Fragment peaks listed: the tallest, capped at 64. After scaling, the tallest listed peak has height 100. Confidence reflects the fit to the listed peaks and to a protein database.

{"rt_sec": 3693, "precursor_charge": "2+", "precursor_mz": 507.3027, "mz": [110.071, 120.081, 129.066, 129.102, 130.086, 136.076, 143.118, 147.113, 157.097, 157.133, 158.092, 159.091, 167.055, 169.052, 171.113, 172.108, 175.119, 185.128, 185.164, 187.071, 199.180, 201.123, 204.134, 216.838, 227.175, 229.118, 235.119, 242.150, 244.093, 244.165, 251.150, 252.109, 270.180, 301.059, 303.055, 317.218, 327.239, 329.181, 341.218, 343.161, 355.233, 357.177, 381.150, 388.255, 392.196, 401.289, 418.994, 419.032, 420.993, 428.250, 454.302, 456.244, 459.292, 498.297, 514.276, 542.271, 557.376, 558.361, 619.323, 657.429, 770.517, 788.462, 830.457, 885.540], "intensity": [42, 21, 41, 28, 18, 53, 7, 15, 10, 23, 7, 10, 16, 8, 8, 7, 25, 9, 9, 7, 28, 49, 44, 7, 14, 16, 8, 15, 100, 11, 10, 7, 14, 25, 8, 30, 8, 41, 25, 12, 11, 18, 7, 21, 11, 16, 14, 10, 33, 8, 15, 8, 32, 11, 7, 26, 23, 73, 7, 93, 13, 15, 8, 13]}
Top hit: GADIVVAAIGK
Chance of being right: 99%
PTMs: none | Molecular formula: C45H80N12O14 | Mass error: -0.8 ppm | Share of listed intensity explained: 51% | Bond coverage: 9 of 10 | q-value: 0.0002 | Protein's organism: Phaffia rhodozyma | Precursor neutral mass: 1012.591 Da | Order not fixed by the main ion series: G1-A2
Fragment ions: b2 (129.066) | y1-H2O (129.102) | y1-NH3 (130.086) | y1 (147.113) | y2 (204.134) | internal VAA (242.150) | b3 (244.093) | internal VVA (270.180) | y3 (317.218) | a4 (329.181) | internal VVAA (341.218) | internal VAAI (355.233) | b4 (357.177) | y4 (388.255) | a5 (428.250) | b5 (456.244) | y5 (459.292) | prec-H2O 2+ (498.297) | y6 (558.361) | y7 (657.429) | y8 (770.517) | y9 (885.540)

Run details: The material is from Phaffia rhodozyma. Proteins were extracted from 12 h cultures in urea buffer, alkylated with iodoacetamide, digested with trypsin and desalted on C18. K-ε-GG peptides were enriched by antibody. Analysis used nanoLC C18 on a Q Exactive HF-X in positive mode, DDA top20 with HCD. Recorded for this sample: strain: CBS 6938; material: cells; time: 12 h culture; extract: K-ε-GG ubiquitin remnant peptide enrichment. Proteins were cut into peptides with trypsin. Instrument = Q Exactive HF-X; fragmentation = HCD.